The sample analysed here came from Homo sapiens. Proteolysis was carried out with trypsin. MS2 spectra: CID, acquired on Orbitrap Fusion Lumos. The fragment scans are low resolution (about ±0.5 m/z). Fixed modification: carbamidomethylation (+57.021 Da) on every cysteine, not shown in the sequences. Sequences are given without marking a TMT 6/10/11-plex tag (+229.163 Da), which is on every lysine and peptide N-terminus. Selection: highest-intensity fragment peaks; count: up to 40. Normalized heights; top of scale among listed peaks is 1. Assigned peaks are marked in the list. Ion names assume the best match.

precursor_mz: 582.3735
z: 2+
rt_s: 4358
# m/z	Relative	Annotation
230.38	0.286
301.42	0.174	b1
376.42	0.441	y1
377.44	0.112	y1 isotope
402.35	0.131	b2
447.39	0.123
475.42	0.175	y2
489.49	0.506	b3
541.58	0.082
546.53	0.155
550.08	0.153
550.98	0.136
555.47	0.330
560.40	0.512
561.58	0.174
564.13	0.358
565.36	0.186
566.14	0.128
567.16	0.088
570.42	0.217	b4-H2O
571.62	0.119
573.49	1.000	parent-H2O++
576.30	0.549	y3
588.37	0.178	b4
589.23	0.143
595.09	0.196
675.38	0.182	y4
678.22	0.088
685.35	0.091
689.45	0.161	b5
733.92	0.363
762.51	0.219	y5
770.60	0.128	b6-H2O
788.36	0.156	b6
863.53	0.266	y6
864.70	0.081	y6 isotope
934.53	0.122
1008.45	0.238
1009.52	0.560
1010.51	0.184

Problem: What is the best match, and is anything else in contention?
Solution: ATSVTVK (near certain, 99%)

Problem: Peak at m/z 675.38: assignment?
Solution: The ion y4 gives the peak at m/z 675.38; it corresponds to the last 4 residues (VTVK), charge 1+.

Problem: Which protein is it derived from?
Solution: Protein sidekick-2 (SDK2, Q58EX2), residues 647 to 653.

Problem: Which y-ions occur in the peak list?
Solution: y1, y2, y3, y4, y5 and y6.